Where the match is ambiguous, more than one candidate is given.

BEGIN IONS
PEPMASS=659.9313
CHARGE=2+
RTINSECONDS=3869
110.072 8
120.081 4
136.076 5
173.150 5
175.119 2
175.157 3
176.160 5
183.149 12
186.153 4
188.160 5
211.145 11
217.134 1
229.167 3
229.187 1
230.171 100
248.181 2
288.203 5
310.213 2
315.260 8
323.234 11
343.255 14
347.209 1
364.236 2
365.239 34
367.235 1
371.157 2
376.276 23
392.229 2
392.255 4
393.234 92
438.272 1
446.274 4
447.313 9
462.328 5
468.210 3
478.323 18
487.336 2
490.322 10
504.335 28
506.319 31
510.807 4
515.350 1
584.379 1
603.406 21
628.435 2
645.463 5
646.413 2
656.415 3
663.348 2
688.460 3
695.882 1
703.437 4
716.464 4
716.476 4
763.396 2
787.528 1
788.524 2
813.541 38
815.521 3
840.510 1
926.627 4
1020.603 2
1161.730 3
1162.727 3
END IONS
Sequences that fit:
  [TMT6plex]-YIPIVGAK[TMT6plex] - 99%
Mass error: +4.1 ppm; Backbone bonds with an ion: 6 of 7; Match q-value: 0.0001; From protein: Nebulin (Neb, A0A571BF58); Position in protein: 5201-5208
Assigned peaks: 136.076 is imm(Y); 183.149 is internal-IP-CO; 211.145 is internal-IP; 230.171 is intact tag; 310.213 is internal-PIV; 365.239 is a1; 367.235 is internal-PIVG; 376.276 is y1; 393.234 is b1; 438.272 is internal-PIVGA; 447.313 is y2; 478.323 is a2; 504.335 is y3; 506.319 is b2; 603.406 is y4; 688.460 is a4; 716.464 is b4; 787.528 is a5; 813.541 is y6; 815.521 is b5; 926.627 is y7

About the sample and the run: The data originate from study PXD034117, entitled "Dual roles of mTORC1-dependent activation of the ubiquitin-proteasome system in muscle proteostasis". This one is from Mus musculus. Proteins were digested with trypsin. Note that the instrument was Q Exactive HF.